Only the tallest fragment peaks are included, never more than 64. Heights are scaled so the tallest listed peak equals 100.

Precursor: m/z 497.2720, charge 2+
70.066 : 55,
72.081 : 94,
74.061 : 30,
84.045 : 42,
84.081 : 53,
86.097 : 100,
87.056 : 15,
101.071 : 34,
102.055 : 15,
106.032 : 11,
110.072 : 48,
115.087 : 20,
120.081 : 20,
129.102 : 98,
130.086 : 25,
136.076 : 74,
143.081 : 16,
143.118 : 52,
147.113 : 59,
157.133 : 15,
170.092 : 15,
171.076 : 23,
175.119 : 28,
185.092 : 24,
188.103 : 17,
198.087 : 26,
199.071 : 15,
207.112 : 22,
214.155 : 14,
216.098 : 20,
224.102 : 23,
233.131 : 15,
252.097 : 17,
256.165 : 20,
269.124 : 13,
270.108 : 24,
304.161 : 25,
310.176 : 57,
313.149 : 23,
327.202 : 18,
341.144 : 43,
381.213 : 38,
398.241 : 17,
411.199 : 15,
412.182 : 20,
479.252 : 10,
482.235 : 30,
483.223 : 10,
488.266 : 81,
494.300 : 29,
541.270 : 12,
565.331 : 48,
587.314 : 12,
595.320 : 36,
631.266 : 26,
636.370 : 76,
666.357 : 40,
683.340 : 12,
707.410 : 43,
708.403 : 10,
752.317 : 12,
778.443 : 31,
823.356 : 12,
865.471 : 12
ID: QSAAAALAYK [99%]
PTMs: none
Formula: C44H72N12O14
Intensity explained: 65%
Bond coverage: 9 of 9
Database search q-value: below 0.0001
Protein: Pyruvate dehydrogenase E1 component subunit alpha (RAM_38900, A0A9R0P4T5)
Location: 204-213
Protein's organism: Amycolatopsis mediterranei
Order not fixed by the main ion series: none
Annotation: 147.113 = y1 | 310.176 = y2 | 381.213 = y3 | 494.300 = y4 | 565.331 = y5 | 636.370 = y6 | 707.410 = y7 | 778.443 = y8 | 865.471 = y9 | 216.098 = b2 | 129.102 = y1-H2O | 130.086 = y1-NH3 | 198.087 = b2-H2O | 199.071 = b2-NH3 | 269.124 = b3-H2O | 270.108 = b3-NH3 | 341.144 = b4-NH3 | 411.199 = b5-H2O | 412.182 = b5-NH3 | 482.235 = b6-H2O | 483.223 = b6-NH3 | 595.320 = b7-H2O | 666.357 = b8-H2O | 101.071 = a1 | 188.103 = a2 | 488.266 = parent-H2O++ | 115.087 = internal AA-CO | 143.081 = internal AA | 256.165 = internal AAL | 327.202 = internal AAAL | 84.045 = immonium Q-NH3 | 84.081 = immonium K-NH3 | 86.097 = immonium L/I | 136.076 = immonium Y

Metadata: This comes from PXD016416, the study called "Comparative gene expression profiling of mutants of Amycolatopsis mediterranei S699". Source organism: Amycolatopsis mediterranei S699. Protease used: trypsin. The mass spectrometer was Q Exactive.